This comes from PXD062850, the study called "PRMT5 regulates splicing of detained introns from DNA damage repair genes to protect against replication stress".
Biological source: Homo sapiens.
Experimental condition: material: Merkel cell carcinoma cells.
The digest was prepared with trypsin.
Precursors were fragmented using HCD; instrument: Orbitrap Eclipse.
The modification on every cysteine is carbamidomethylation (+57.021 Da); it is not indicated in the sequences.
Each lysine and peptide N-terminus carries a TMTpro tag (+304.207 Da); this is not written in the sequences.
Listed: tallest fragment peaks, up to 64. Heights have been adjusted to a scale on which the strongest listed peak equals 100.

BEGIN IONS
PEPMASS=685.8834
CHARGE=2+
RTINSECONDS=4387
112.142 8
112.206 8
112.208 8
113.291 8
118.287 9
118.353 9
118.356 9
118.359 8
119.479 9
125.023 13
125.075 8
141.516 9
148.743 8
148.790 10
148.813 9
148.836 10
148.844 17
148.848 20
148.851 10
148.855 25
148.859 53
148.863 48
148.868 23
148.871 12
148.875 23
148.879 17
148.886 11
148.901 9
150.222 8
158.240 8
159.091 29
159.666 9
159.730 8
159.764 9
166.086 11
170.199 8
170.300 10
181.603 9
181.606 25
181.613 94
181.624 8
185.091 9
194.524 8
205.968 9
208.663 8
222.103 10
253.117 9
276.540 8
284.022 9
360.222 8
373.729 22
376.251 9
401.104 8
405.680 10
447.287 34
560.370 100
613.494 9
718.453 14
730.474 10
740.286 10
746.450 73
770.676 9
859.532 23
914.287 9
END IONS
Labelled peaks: Imm-W at 159.09, y1 at 166.09, y2 at 253.12, b1 at 376.25, b2 at 447.29, b3 at 560.37, a4 at 718.45, b4 at 746.45, b5 at 859.53
Peptide: AALWIGTTSF
ID confidence: almost certain, 99%
Modified residues: only the fixed ones | Elemental formula: C59[13C]7H100N12[15N]2O17 | Monoisotopic mass: 1369.7566 Da | Matched intensity: 28% | Bonds covered: 7 of 9 | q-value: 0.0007 | Peptide ends: one end was not made by the enzyme | Residues whose order the peaks leave open: G6-T8